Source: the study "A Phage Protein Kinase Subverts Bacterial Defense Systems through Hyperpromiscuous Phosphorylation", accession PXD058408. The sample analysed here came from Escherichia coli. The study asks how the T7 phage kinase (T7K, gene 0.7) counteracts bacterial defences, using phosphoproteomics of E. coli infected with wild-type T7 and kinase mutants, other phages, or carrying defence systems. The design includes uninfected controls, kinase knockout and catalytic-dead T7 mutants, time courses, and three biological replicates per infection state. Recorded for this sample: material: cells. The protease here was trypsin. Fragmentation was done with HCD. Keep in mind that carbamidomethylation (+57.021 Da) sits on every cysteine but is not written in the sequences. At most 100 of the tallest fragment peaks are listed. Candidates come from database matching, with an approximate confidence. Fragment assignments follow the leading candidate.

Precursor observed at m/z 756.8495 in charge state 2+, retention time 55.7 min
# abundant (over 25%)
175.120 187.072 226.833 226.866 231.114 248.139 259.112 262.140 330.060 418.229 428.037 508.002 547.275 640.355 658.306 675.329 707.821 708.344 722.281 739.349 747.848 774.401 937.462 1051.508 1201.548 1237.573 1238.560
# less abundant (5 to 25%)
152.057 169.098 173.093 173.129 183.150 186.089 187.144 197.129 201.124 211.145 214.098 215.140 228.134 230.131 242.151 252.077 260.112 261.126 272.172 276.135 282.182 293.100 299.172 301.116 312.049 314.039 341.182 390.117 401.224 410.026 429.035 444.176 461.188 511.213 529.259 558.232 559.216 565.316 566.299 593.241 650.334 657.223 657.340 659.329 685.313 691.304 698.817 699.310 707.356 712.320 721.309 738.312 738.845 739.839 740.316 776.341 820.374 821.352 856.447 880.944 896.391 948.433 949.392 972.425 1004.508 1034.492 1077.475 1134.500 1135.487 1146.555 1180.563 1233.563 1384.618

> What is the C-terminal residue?
Lysine, i.e. K.

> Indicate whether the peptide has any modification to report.
No.

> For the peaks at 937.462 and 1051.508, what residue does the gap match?
Peak-to-peak difference 114.046; matches asparagine (N), residue mass 114.043.

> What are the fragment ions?
* 262.140 = y2 +DK
* 418.229 = y4 +GV
* 547.275 = y5 +E
* 675.329 = y6 +Q
* 774.401 = y7 +V
* 937.462 = y8 +Y
* 1051.508 = y9 +N
* 1180.563 = y10 +E
* 1237.573 = y11 +G
* 276.135 = b2 +QF
* 529.259 = y5-H2O
* 658.306 = y6-NH3
* 1034.492 = y9-NH3
* 259.112 = b2-NH3
* 558.232 = b5-H2O
* 559.216 = b5-NH3
* 722.281 = b6-NH3
* 821.352 = b7-NH3
* 948.433 = b8-H2O
* 1077.475 = b9-H2O
* 1134.500 = b10-H2O
* 1233.563 = b11-H2O
* 248.139 = a2
* 747.848 = precursor-H2O^2
* 301.116 = int. GEN

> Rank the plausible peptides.
QFGENYVQEGVDK
Estimated confidence: very strong, 99%

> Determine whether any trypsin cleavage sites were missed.
None.